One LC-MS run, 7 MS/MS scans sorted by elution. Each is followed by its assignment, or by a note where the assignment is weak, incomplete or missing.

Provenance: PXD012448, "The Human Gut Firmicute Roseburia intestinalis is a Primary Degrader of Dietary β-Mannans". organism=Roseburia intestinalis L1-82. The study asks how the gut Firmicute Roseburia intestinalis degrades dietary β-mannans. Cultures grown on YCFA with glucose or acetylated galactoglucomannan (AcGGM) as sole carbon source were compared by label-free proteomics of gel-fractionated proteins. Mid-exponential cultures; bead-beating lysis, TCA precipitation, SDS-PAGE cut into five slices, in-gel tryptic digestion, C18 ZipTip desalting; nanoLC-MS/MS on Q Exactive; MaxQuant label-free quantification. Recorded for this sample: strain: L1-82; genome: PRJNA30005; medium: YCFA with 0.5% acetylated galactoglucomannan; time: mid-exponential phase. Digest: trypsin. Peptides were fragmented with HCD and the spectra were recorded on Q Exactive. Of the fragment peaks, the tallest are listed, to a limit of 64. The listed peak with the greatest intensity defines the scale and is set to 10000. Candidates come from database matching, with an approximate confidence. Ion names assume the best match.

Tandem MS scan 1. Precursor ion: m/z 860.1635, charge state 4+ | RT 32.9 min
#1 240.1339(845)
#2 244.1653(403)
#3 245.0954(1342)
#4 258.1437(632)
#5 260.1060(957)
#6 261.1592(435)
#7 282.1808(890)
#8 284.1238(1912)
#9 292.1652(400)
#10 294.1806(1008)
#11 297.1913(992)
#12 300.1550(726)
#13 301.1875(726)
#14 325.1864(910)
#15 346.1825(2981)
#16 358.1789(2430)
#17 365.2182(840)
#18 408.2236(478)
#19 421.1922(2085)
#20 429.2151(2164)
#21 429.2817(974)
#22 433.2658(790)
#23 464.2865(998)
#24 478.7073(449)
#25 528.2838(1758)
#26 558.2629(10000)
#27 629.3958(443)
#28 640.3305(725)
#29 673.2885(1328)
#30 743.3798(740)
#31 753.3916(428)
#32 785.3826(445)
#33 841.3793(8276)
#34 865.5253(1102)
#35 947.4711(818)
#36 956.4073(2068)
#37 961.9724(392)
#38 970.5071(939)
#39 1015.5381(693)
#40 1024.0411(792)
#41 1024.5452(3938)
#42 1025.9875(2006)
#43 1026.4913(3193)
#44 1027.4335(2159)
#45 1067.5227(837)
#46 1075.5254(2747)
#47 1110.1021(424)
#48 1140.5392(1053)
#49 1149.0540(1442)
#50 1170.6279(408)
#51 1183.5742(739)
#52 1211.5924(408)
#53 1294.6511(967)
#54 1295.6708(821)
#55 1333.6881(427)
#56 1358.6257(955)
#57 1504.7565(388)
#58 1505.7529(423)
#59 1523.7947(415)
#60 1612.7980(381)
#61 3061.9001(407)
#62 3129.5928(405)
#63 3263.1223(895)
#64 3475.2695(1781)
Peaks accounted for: internal-KE-H2O (240.1339); internal-KE (258.1437); internal-FL (261.1592); internal-ADP (284.1238); internal-YK (292.1652); internal-LAD (300.1550); y3 (346.1825); y8²⁺ (421.1922); b8²⁺ (429.2151); y9²⁺ (478.7073); y5 (558.2629); y6 (673.2885); b7 (743.3798); y8 (841.3793); y9 (956.4073); b9 (970.5071); b18²⁺ (1025.9875); b18²⁺ iso1 (1026.4913); y10 (1027.4335); b19²⁺ (1075.5254); b20²⁺ (1149.0540); b11 (1170.6279); b12 (1333.6881)
Leading candidate: KTGGHYVNISLYKEDTDEVFLADPADPDGNR isolated at M+1
P(correct): 0.90
Lower-ranked matches: none found

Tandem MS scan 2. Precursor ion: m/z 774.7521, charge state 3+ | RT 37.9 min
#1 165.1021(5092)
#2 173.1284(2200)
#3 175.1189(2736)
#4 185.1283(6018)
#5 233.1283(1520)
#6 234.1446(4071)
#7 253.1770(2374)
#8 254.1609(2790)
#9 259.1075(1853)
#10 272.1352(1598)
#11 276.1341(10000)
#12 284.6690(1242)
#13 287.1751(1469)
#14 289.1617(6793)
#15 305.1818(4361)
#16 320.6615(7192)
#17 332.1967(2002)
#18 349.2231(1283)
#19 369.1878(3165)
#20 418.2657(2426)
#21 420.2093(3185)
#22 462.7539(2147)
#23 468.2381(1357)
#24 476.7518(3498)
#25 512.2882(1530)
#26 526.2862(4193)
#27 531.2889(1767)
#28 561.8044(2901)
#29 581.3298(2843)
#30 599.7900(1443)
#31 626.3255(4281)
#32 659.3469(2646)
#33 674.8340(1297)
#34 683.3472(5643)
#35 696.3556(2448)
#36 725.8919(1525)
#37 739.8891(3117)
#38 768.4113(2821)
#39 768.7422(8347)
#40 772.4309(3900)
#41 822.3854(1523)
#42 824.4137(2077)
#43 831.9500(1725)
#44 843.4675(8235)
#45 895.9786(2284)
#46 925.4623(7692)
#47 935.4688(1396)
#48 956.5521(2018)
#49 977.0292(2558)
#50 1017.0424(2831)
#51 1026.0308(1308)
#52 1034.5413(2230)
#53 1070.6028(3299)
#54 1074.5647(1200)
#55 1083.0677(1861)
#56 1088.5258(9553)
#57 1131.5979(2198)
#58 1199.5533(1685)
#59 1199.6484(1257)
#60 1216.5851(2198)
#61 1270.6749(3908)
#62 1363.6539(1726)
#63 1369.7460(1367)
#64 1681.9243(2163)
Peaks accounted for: y1 (175.1189); internal-IA (185.1283); b2 (254.1609); y2-NH3 (272.1352); y2 (289.1617); b5²⁺ (320.6615); b3 (369.1878); b7²⁺ (420.2093); b8-NH3²⁺ (468.2381); b8²⁺ (476.7518); b9²⁺ (526.2862); y4 (531.2889); b10²⁺ (561.8044); b11²⁺ (626.3255); y5 (659.3469); b12-NH3²⁺ (674.8340); b12²⁺ (683.3472); b13²⁺ (739.8891); p-H2O³⁺ (768.4113); p-NH3³⁺ (768.7422); y6 (772.4309); b7-NH3 (822.3854); b15²⁺ (831.9500); y7 (843.4675); b16²⁺ (895.9786); b8-NH3 (935.4688); y8 (956.5521); y17²⁺ (977.0292); b18²⁺ (1017.0424); y18-NH3²⁺ (1026.0308); y18²⁺ (1034.5413); y9 (1070.6028); y19-NH3²⁺ (1074.5647); y19²⁺ (1083.0677); y10 (1199.6484); y11 (1270.6749); y12 (1369.7460); y15 (1681.9243)
Leading candidate: RPDRDAQLVAENIALQLENR isolated at M+1
P(correct): 0.99
Lower-ranked matches: none found

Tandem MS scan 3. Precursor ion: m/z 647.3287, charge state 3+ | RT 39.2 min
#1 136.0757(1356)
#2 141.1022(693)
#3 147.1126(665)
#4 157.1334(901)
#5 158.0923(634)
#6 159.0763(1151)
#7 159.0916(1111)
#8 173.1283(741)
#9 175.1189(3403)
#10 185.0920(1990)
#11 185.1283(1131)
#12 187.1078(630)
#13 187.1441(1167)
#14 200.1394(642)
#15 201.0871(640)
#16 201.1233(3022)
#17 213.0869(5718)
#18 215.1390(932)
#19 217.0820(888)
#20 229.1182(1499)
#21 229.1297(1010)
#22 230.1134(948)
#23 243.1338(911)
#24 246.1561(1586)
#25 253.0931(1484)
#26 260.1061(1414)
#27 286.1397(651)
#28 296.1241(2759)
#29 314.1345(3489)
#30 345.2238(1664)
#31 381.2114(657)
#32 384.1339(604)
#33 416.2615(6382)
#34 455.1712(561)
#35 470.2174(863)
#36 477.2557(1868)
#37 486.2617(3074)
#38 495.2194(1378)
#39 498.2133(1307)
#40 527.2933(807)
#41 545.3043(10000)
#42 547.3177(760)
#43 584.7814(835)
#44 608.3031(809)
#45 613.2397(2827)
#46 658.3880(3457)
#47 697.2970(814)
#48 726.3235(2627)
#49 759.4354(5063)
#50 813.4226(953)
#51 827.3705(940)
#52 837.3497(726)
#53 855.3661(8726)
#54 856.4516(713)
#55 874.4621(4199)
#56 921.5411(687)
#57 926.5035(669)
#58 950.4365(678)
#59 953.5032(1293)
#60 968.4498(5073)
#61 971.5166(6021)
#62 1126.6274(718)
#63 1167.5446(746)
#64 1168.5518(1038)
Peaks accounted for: y1-NH3 (158.0923); b2 (159.0763); y1 (175.1189); internal-PD-CO (185.0920); internal-TL-CO (187.1441); internal-EA (201.0871); internal-DL-CO (201.1233); internal-PD (213.0869); internal-TL (215.1390); internal-DT (217.0820); internal-DL (229.1182); y2-NH3 (229.1297); b3 (230.1134); internal-LE (243.1338); y2 (246.1561); internal-HD (253.0931); internal-PDT-H2O (296.1241); internal-PDT (314.1345); y3 (345.2238); internal-MHD (384.1339); y4 (416.2615); internal-AMHD (455.1712); a5 (470.2174); y9-H2O²⁺ (477.2557); y9²⁺ (486.2617); internal-HDLE (495.2194); b5 (498.2133); y5-H2O (527.2933); y5 (545.3043); b6 (613.2397); y6 (658.3880); b7 (726.3235); y7 (759.4354); a8 (827.3705); b8-H2O (837.3497); b8 (855.3661); y8-H2O (856.4516); y8 (874.4621); b9-H2O (950.4365); y9-H2O (953.5032); b9 (968.4498); y9 (971.5166)
Leading candidate: SAAMHDLELPDTLEAVAR isolated at M+1
P(correct): 0.99
Lower-ranked matches: none found

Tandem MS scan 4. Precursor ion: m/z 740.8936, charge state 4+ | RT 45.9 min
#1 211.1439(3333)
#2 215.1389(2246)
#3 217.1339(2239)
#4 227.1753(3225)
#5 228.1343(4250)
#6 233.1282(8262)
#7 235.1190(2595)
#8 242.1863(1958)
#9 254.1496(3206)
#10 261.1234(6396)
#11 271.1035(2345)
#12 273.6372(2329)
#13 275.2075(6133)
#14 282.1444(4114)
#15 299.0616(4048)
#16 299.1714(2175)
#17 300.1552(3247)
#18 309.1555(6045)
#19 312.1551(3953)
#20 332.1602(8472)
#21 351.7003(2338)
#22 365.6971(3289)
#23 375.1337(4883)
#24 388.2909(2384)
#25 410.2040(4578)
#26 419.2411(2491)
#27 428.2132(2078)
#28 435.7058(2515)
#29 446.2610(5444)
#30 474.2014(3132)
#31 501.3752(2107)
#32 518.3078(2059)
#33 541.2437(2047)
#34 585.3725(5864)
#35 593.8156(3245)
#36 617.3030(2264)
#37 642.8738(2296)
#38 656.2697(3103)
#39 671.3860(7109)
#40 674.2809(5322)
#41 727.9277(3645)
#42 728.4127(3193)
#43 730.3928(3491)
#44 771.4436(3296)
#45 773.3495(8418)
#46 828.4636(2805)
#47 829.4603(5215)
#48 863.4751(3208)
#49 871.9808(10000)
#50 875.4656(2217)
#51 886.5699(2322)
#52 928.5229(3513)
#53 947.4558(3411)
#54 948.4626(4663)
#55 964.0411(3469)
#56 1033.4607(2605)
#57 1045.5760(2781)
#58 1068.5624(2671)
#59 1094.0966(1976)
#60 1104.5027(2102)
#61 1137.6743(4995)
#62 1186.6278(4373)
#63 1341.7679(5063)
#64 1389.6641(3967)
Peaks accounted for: internal-IL (227.1753); internal-VQ (228.1343); internal-PY-CO (233.1282); internal-LK (242.1863); internal-PY (261.1234); y2 (275.2075); b3-H2O (282.1444); internal-AVQ (299.1714); b3 (300.1552); internal-DVP (312.1551); internal-PYA (332.1602); internal-QMD (375.1337); y3 (388.2909); b4-H2O (410.2040); b4 (428.2132); internal-VQMD (474.2014); y4 (501.3752); b5-H2O (541.2437); y12²⁺ (642.8738); b6-H2O (656.2697); y13²⁺ (671.3860); b6 (674.2809); y14²⁺ (727.9277); y15²⁺ (771.4436); b7 (773.3495); y16²⁺ (828.4636); y17-NH3²⁺ (863.4751); y17²⁺ (871.9808); y8 (886.5699); y18²⁺ (928.5229); y19²⁺ (964.0411); b9 (1033.4607); y20²⁺ (1045.5760); y21²⁺ (1094.0966); b10 (1104.5027); y11 (1137.6743); y13 (1341.7679)
Leading candidate: EAVQMDVPYALSNSLGFGGHNASILLKK isolated at M+1
P(correct): 0.99
Lower-ranked matches: none found

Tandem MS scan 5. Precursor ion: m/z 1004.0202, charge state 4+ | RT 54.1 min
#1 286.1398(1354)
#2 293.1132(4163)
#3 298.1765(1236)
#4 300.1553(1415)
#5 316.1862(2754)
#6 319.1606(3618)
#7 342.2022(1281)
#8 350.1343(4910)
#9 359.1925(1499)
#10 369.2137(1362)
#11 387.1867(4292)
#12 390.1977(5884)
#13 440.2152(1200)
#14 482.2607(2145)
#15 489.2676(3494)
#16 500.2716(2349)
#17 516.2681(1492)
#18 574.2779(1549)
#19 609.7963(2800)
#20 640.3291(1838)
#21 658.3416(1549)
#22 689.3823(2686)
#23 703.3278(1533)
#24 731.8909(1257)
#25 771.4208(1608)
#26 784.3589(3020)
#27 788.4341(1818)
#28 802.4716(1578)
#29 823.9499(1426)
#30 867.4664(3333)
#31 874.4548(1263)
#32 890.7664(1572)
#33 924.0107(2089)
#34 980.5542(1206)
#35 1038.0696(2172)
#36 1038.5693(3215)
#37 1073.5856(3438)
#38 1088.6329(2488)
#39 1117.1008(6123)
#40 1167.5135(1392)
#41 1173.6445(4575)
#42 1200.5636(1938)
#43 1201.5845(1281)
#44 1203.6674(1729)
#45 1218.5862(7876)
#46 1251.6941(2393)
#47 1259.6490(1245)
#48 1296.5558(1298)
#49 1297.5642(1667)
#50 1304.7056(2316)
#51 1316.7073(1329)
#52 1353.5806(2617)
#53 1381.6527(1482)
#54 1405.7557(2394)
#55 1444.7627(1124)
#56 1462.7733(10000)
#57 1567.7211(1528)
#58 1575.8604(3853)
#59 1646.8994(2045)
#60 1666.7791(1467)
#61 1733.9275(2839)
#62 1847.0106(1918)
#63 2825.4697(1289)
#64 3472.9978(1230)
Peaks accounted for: internal-EGV (286.1398); internal-YE (293.1132); b3-H2O (298.1765); internal-ADI (300.1553); b3 (316.1862); y3 (319.1606); internal-DIL (342.2022); internal-YEG (350.1343); internal-EKT (359.1925); b4-H2O (369.2137); internal-LSAD (387.1867); y4 (390.1977); y5 (489.2676); b5 (516.2681); b11²⁺ (574.2779); b12²⁺ (609.7963); y7 (689.3823); y15²⁺ (731.8909); b15²⁺ (784.3589); y16²⁺ (788.4341); y8 (802.4716); y17²⁺ (823.9499); y18²⁺ (867.4664); b8 (874.4548); y19²⁺ (924.0107); y20²⁺ (980.5542); y21²⁺ (1038.0696); y21²⁺ iso1 (1038.5693); y22²⁺ (1073.5856); y11 (1088.6329); y23²⁺ (1117.1008); y24²⁺ (1173.6445); b12-H2O (1200.5636); y12 (1203.6674); b12 (1218.5862); y26²⁺ (1251.6941); y13 (1304.7056); b13 (1381.6527); y14 (1405.7557); y15-H2O (1444.7627); y15 (1462.7733); b15 (1567.7211); y16 (1575.8604); y17 (1646.8994); b16 (1666.7791); y18 (1733.9275); y19 (1847.0106)
Leading candidate: TITAEKTEESGAYEGVLSADILSALGTTDTGKISLVADGK isolated at M+1
P(correct): 0.99
Lower-ranked matches: none found

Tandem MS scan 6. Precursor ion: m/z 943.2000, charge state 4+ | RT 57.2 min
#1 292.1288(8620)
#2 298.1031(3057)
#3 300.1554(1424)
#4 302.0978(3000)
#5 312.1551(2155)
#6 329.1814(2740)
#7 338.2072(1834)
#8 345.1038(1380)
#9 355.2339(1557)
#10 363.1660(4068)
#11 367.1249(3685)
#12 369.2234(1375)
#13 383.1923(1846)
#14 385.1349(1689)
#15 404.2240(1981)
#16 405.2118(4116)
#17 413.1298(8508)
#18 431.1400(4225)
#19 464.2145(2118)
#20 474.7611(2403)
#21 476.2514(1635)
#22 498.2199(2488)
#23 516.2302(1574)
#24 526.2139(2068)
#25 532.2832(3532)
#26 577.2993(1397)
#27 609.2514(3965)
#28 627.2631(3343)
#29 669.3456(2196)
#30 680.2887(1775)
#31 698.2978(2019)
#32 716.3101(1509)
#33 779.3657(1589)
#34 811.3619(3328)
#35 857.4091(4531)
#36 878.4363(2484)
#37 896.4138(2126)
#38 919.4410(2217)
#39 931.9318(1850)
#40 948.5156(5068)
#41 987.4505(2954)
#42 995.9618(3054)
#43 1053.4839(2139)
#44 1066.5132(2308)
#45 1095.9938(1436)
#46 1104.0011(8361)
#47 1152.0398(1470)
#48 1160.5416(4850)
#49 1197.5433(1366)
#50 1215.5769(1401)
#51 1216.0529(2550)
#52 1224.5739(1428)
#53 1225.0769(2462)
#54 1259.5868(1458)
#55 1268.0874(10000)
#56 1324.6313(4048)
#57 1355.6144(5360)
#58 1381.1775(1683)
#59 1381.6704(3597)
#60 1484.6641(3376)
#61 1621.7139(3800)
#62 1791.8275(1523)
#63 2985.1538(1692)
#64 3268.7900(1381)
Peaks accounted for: internal-YQ (292.1288); b3-H2O (298.1031); internal-ADL (300.1554); internal-DAD (302.0978); internal-LSQ (329.1814); internal-QLL (355.2339); internal-AYQ (363.1660); y3 (404.2240); internal-YQL (405.2118); b4-H2O (413.1298); b4 (431.1400); internal-TAYQ (464.2145); internal-AYQL (476.2514); b5-H2O (526.2139); y4 (532.2832); b6-H2O (627.2631); y5 (669.3456); b7-H2O (698.2978); b7 (716.3101); y13²⁺ (811.3619); y15²⁺ (896.4138); y7 (919.4410); y16²⁺ (931.9318); y17-NH3²⁺ (987.4505); y17²⁺ (995.9618); y18²⁺ (1053.4839); y8 (1066.5132); y19²⁺ (1104.0011); y20-NH3²⁺ (1152.0398); y20²⁺ (1160.5416); y9 (1197.5433); b11-H2O (1215.5769); y21-NH3²⁺ (1216.0529); y21²⁺ (1224.5739); y21²⁺ iso1 (1225.0769); y22-NH3²⁺ (1259.5868); y22²⁺ (1268.0874); y23²⁺ (1324.6313); y11 (1355.6144); y24²⁺ (1381.1775); y24²⁺ iso1 (1381.6704); y12 (1484.6641); y13 (1621.7139); y15 (1791.8275)
Leading candidate: EDADLTAYQLLSQITDQAGIHEGTMFSYHQTQR isolated at M+2
P(correct): 0.98
Lower-ranked matches: none found

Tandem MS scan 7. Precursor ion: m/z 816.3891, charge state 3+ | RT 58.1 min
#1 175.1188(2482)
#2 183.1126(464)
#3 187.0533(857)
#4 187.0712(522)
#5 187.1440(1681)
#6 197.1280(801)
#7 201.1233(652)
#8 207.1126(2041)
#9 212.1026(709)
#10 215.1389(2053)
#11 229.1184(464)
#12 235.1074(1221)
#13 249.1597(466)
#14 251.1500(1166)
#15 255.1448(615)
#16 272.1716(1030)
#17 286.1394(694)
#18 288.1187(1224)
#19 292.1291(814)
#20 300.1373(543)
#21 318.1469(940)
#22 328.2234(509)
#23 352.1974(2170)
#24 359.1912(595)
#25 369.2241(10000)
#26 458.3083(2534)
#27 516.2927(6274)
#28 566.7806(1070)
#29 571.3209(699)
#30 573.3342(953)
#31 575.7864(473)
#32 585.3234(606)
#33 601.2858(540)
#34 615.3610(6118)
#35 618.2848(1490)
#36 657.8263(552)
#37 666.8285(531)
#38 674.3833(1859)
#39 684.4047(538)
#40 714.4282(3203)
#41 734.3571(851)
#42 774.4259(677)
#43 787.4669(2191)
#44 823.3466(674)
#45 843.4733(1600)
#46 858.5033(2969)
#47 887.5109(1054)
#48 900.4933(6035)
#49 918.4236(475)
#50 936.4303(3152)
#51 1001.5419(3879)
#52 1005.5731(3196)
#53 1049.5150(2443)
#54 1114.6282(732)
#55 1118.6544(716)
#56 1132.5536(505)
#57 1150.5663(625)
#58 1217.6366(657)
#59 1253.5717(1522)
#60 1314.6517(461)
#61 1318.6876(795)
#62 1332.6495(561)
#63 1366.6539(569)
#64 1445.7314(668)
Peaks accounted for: y1 (175.1188); b4²⁺ (251.1500); b12-H2O²⁺ (657.8263); b12²⁺ (666.8285); b12 (1332.6495); b13 (1445.7314)
Leading candidate: LMQKDDSLC[+57.0215]IGAIM[+15.9949]EASYQTR isolated at M+1
P(correct): 0.20
Lower-ranked matches: FC[+57.0215]EKC[+57.0215]KAAM[+15.9949]ANSFANSIEKPK (0.05)
The evidence is split between these peptides.